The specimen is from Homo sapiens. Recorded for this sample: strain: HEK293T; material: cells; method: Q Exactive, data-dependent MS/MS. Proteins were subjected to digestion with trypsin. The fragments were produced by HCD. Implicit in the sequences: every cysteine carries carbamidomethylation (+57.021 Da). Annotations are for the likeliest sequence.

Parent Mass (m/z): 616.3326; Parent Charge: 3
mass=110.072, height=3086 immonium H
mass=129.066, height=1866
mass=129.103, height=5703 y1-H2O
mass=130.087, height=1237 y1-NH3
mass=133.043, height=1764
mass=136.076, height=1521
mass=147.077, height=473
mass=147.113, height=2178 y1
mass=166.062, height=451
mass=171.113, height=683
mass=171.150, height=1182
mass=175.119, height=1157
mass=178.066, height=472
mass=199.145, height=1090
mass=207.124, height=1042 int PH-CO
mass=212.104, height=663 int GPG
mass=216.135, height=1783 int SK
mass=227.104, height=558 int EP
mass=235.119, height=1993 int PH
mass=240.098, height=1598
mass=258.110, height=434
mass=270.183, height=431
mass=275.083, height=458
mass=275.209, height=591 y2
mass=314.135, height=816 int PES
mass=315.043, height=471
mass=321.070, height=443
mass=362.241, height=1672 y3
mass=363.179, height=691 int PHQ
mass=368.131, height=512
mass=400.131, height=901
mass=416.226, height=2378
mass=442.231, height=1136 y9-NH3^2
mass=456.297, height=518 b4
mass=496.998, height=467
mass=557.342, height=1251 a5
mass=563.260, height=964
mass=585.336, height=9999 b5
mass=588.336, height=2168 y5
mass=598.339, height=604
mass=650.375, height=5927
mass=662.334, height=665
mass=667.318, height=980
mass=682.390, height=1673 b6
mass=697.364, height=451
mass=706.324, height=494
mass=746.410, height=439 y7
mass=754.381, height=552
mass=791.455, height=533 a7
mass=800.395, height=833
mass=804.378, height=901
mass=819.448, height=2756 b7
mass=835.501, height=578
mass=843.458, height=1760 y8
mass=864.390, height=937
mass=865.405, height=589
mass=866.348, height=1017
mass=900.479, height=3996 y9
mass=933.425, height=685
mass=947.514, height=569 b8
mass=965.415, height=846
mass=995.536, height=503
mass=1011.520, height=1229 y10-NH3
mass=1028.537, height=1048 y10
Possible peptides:
- RVSLEPHQGPGTPESKK (confidence 0.99)
Molecular formula: C79H131N25O26; Calculated mass: 1845.9697 Da; Explained intensity: 58%; Protein: Nuclear mitotic apparatus protein 1 (NUMA1, Q14980); Protein's organism: Homo sapiens; Residues whose order the peaks leave open: R1-L4, G11-T12, P13-E14